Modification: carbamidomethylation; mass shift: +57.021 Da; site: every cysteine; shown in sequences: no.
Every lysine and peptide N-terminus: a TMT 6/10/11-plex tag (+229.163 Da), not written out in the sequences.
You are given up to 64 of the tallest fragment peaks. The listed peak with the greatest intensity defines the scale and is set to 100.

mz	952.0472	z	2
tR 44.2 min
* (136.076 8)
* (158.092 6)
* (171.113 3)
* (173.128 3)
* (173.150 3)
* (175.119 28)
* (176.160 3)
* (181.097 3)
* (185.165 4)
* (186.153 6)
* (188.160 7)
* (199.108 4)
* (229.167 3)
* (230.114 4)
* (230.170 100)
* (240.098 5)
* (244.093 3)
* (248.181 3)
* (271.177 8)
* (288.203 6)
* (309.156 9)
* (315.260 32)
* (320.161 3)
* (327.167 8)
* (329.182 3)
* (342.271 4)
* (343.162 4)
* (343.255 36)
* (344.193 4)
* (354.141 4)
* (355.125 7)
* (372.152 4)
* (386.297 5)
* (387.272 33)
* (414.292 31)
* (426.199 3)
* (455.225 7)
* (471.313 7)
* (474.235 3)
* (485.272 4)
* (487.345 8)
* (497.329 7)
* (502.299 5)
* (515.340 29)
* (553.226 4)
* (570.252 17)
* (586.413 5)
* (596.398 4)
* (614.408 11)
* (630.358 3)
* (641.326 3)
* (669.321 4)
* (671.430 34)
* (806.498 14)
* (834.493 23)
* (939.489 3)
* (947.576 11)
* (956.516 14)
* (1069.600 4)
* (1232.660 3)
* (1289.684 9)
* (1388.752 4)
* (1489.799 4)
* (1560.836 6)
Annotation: 175.119 y1, 288.203 y2, 387.272 y3, 502.299 y4, 630.358 y5, 956.516 y8, 1069.600 y9, 1232.660 y10, 1289.684 y11, 1388.752 y12, 1489.799 y13, 1560.836 y14, 343.255 b1, 414.292 b2, 515.340 b3, 614.408 b4, 671.430 b5, 834.493 b6, 947.576 b7, 158.092 y1-NH3, 271.177 y2-NH3, 485.272 y4-NH3, 939.489 y8-NH3, 497.329 b3-H2O, 596.398 b4-H2O, 315.260 a1, 386.297 a2, 487.345 a3, 586.413 a4, 806.498 a6, 171.113 int(PT-CO), 181.097 int(PT-H2O), 199.108 int(PT), 230.114 int(TQ), 244.093 int(QD), 309.156 int(PTQ-H2O), 320.161 int(VGY), 327.167 int(PTQ), 329.182 int(ATVG), 343.162 int(QDV), 372.152 int(QQD), 455.225 int(PTQQ), 570.252 int(PTQQD), 669.321 int(PTQQDV), 136.076 imm Y, 230.170 cleaved tag
Peptide candidates:
1. IATVGYLPTQQDVLR (0.99)
Modifications: only the fixed ones | Molecular formula: C83[13C]4H144N21[15N]O25 | Bond coverage: 12 of 14 | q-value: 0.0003 | From protein: Guanine nucleotide-binding protein subunit alpha-11 (Gna11, Q9JID2) | Protein positions: 167-181 | Neutral mass: 1902.080 Da | Residues whose order the peaks leave open: P8-Q10

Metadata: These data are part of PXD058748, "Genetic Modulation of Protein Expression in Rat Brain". Source organism: Rattus norvegicus. Conditions of this sample: material: whole brain. Proteins were proteolysed with trypsin. Acquisition details: instrument Orbitrap Fusion, fragmentation HCD.